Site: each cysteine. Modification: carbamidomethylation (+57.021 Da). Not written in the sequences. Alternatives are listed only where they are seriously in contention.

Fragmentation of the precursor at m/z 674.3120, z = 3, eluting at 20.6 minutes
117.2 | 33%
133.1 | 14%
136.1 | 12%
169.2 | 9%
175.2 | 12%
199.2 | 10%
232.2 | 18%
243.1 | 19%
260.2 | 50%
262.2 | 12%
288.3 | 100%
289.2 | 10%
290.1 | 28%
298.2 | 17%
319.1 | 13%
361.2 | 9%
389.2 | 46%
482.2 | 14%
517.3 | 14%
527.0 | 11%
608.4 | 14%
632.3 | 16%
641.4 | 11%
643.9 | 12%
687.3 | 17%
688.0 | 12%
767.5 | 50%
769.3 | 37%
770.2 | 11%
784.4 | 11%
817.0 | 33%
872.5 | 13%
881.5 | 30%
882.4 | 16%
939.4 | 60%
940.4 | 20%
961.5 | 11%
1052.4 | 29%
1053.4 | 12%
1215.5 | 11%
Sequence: VCEVCSAYLGIHDNDIR, probability 99%
Formula: C84H133N25O29S2 | Monoisotopic mass: 2019.9142 Da | Intensity explained: 75% | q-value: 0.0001 | Species: Drosophila melanogaster | Neutral mass: 2019.914 Da
Ion assignments: 175.2 -> y1 +R; 288.3 -> y2 +I; 517.3 -> y4 +ND; 632.3 -> y5 +D; 769.3 -> y6 +H; 939.4 -> y8 +GI; 1052.4 -> y9 +L; 527.0 -> y9++; 1215.5 -> y10 +Y; 608.4 -> y10++; 643.9 -> y11++ +A; 687.3 -> y12++ +S; 767.5 -> y13++ +C; 817.0 -> y14++ +V; 881.5 -> y15++ +E; 961.5 -> y16++ +C; 641.4 -> y16+++; 260.2 -> b2 +VC; 389.2 -> b3 +E; 872.5 -> y15-H2O++; 232.2 -> a2; 361.2 -> a3; 136.1 -> immonium Y; 770.2 -> y6 13C; 940.4 -> y8 13C; 1053.4 -> y9 13C

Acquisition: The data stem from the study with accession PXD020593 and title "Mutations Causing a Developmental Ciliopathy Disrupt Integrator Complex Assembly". Species listed for the study: Drosophila melanogaster and Homo sapiens. The study identifies INTS13 germline variants in families with an oral-facial-digital ciliopathy and tests how they affect Integrator complex assembly. These runs are affinity pull-downs from nuclear extracts of S2 cells expressing tagged wild-type INTS13, the two patient-derived INTS13 variants, or INTS15, compared with control pull-downs, to identify co-purifying Integrator subunits. Recorded for this sample: strain: S2. Proteins were digested with trypsin. The mass spectrometer was Orbitrap Fusion. The fragment scans are low resolution (about ±0.5 m/z).